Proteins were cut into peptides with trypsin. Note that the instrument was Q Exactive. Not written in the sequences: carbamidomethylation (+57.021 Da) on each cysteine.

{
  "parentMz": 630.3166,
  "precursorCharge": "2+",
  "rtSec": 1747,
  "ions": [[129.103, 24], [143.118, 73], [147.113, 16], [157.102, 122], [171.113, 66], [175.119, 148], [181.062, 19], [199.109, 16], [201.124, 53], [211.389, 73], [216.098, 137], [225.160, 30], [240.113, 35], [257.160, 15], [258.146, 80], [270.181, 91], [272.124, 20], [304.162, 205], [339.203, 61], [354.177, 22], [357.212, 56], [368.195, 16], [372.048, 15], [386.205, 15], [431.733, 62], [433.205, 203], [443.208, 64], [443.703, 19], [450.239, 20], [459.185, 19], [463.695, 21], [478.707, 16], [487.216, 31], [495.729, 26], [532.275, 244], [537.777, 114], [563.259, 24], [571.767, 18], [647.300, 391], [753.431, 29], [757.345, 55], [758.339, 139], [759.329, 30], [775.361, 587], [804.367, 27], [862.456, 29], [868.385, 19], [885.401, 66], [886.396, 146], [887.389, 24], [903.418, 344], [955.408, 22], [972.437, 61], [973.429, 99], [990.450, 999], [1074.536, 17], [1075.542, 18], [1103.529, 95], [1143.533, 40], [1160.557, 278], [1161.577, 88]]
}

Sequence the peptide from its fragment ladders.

Precursor at m/z 630.3166 and 2+, hence neutral mass 1258.619 Da.

y fragments, read from the C-terminus, starting with one water and one proton (19.018):
y1 175.119: +156.101 = R
y2 304.162: +129.043 = E
y3 433.205: +129.043 = E
y4 532.275: +99.070 = V
y5 647.300: +115.025 = D
y6 775.361: +128.061 = Q
y7 903.418: +128.057 = Q
y8 990.450: +87.032 = S
y9 1103.529: +113.079 = L/I
y10 1160.557: +57.028 = G
From the last y ion to the intact peptide (MH+): 99.07 = V

b ladder from the N-terminus, baseline proton = 1.007:
b(n) 270.181: +269.174 = possibly L/I + R (order not shown)
b(n) 357.212: +87.031 = S

Peptide match VGLSQQDVEER; calc. mass 1258.615 Da. The steps do not tell L from I, so the letters chosen there are not shown by the ladders.

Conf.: very high
Assigned peaks:
129.10 a2
143.12 int GL-CO
171.11 int GL
175.12 y1
201.12 int LS
216.10 int SQ
258.15 int GLS
270.18 b3
304.16 y2
339.20 b4-H2O
357.21 b4
386.21 int GLSQ
433.21 y3
443.21 y7-H2O²⁺
443.70 y7-NH3²⁺
459.19 int SQQD
487.22 y8-NH3²⁺
495.73 y8²⁺
532.28 y4
647.30 y5
757.35 y6-H2O
758.34 y6-NH3
775.36 y6
885.40 y7-H2O
886.40 y7-NH3
903.42 y7
972.44 y8-H2O
973.43 y8-NH3
990.45 y8
1103.53 y9
1143.53 y10-NH3
1160.56 y10